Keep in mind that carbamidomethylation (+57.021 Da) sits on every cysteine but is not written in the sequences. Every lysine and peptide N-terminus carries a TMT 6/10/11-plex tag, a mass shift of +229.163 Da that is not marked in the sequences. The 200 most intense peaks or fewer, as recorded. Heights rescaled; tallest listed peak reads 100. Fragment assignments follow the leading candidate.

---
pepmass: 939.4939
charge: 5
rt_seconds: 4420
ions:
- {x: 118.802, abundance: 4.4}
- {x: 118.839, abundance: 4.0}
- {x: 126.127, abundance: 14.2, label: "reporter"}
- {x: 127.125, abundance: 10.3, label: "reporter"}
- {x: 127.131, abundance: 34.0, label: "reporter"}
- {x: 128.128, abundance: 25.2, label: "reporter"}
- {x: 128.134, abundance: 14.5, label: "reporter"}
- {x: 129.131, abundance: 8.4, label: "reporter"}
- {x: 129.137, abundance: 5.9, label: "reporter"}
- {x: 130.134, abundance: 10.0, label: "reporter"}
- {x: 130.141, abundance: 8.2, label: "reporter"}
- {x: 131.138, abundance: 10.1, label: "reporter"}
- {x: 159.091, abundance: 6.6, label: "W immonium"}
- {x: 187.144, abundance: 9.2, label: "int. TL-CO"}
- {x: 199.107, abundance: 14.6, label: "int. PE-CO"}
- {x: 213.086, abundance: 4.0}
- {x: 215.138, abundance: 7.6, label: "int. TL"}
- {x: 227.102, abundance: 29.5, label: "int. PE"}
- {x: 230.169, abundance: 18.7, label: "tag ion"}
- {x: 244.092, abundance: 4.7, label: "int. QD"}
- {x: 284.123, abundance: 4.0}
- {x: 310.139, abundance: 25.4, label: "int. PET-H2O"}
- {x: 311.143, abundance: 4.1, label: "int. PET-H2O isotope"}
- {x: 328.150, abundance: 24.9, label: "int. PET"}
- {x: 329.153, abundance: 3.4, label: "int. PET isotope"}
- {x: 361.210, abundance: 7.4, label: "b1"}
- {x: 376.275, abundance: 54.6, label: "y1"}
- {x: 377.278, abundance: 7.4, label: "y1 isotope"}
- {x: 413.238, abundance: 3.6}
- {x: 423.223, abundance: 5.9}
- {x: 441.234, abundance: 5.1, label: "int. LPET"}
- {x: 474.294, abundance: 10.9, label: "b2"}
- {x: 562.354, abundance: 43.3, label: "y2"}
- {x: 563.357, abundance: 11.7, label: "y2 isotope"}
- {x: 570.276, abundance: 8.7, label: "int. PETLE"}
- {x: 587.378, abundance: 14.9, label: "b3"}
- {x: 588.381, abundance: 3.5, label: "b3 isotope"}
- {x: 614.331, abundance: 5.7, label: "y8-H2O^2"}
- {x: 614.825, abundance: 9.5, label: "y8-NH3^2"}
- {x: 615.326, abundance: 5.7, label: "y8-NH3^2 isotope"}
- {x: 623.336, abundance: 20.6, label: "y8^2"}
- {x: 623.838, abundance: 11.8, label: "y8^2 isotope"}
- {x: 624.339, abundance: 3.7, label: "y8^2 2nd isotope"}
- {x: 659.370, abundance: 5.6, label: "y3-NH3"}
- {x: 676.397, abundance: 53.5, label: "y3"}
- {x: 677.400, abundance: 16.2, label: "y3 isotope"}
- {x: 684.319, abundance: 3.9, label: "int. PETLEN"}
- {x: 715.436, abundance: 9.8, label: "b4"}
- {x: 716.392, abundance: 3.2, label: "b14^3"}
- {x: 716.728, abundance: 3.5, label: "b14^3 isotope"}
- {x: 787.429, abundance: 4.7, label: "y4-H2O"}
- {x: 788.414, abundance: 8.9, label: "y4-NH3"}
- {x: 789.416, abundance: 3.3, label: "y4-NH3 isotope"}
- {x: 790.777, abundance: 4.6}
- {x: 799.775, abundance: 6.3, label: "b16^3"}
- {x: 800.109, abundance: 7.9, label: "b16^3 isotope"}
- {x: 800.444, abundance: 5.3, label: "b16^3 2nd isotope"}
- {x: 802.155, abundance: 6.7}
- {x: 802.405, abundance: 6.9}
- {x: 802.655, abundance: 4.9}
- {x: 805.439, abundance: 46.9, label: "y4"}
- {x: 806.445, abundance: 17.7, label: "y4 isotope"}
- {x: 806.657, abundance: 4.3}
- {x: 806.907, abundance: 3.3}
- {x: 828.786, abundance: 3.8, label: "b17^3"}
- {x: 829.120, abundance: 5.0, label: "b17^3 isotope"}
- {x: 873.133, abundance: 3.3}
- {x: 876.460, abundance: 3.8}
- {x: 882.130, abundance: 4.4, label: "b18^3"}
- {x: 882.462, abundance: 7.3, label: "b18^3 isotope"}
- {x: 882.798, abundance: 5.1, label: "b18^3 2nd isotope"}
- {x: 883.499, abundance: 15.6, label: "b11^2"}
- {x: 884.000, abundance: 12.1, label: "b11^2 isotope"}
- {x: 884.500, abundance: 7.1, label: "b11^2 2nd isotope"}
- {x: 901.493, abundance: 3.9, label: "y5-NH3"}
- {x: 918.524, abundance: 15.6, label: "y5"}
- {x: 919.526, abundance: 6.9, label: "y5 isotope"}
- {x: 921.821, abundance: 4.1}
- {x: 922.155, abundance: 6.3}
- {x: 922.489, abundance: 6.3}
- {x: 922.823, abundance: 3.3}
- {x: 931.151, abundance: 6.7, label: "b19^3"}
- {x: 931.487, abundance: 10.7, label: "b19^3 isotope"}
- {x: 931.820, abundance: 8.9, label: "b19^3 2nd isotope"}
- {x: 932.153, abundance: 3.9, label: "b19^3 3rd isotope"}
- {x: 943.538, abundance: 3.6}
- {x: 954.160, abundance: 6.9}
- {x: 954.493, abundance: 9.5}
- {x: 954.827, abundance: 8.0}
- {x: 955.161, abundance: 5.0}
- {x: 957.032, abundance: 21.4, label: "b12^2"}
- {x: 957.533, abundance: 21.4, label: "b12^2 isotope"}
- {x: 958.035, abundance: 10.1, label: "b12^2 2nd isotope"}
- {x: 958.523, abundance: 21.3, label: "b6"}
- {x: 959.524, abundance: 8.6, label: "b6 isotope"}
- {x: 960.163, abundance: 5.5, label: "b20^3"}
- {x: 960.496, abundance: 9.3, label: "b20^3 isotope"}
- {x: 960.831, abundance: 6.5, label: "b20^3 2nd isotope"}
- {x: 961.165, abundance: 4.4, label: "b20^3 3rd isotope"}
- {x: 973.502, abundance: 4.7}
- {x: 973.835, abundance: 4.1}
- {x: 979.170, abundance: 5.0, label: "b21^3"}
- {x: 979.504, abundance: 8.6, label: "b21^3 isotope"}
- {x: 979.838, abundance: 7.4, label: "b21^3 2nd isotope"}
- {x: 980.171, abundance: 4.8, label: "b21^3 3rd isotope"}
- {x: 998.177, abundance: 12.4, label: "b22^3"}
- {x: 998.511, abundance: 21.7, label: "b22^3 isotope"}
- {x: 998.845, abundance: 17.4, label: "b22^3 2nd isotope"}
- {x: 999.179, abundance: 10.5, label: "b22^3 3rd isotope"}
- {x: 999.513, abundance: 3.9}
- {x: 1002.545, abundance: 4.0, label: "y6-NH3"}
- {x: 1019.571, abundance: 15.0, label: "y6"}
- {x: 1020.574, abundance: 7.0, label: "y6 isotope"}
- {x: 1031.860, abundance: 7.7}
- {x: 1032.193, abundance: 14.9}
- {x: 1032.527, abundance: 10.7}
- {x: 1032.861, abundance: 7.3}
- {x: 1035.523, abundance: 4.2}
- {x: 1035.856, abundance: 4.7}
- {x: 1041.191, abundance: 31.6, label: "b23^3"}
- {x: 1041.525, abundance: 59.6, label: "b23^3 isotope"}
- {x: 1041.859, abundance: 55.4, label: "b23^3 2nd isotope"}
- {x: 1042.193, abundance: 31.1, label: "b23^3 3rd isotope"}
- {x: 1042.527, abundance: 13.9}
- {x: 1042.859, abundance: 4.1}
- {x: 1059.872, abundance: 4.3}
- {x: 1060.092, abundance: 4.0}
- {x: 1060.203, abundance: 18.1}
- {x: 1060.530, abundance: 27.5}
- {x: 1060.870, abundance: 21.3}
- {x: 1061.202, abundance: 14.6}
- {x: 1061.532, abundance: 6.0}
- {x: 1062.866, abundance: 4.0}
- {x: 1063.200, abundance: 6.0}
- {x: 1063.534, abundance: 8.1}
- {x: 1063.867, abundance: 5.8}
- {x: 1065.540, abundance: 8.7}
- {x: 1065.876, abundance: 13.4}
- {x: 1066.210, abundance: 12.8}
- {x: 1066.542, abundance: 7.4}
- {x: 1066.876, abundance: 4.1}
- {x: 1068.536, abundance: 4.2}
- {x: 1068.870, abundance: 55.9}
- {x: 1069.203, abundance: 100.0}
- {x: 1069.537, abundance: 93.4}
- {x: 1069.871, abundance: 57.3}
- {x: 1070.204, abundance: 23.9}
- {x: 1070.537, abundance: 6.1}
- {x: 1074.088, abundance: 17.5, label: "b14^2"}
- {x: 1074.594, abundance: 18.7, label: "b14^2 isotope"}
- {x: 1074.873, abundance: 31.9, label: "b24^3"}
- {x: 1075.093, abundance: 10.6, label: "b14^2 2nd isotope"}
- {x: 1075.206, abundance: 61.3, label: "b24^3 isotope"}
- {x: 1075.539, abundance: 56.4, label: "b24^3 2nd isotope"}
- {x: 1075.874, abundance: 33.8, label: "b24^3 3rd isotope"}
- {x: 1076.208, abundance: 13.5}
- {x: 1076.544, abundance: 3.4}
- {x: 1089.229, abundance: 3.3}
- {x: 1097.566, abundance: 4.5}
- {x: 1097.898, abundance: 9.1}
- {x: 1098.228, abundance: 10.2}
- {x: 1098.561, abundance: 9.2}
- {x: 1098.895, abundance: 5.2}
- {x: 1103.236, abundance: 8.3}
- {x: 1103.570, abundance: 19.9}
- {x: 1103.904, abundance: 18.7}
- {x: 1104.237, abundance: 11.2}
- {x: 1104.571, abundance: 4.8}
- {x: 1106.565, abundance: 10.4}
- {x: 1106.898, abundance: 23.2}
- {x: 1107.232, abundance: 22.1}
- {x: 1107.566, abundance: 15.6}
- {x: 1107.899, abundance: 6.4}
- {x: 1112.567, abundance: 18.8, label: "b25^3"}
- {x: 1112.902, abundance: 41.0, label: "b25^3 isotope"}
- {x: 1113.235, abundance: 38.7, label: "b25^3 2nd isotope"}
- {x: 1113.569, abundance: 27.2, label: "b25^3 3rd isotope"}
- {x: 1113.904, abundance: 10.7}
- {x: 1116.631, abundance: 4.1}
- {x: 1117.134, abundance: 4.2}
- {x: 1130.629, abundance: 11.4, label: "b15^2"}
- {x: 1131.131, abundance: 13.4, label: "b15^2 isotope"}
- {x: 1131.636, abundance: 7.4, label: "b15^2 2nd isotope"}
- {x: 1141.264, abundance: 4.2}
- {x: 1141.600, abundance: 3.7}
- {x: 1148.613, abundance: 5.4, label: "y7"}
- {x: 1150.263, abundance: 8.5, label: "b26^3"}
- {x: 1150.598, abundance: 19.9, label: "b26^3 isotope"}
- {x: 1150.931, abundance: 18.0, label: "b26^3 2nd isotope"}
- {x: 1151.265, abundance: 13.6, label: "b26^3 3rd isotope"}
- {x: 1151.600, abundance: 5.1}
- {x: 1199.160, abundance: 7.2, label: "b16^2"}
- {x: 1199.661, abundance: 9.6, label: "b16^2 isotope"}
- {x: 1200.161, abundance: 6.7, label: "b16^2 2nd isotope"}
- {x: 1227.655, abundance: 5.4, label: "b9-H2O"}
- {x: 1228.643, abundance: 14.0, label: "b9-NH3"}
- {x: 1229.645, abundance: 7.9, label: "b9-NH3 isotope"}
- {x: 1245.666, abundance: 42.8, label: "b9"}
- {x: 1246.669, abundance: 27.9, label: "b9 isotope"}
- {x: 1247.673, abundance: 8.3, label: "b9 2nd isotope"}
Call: MLLQQDLSSYKFPHLHSCFSGGETLLPETLENWK
Certainty: high
Modified residues: only the fixed ones
Backbone bonds with an ion: 28 of 33
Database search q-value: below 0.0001
Taxon: Mus musculus
Observed mass: 4692.433 Da
Residues whose order the peaks leave open: Q5-D6, L7-S9, Y10-K11, P13-H14

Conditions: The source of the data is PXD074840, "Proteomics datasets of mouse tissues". Source organism: Mus musculus. Sample conditions: strain: C57BL/6N; sex: male and female mixed in TMT set. Proteins were digested with trypsin. Data were collected with HCD fragmentation on Orbitrap Exploris 240.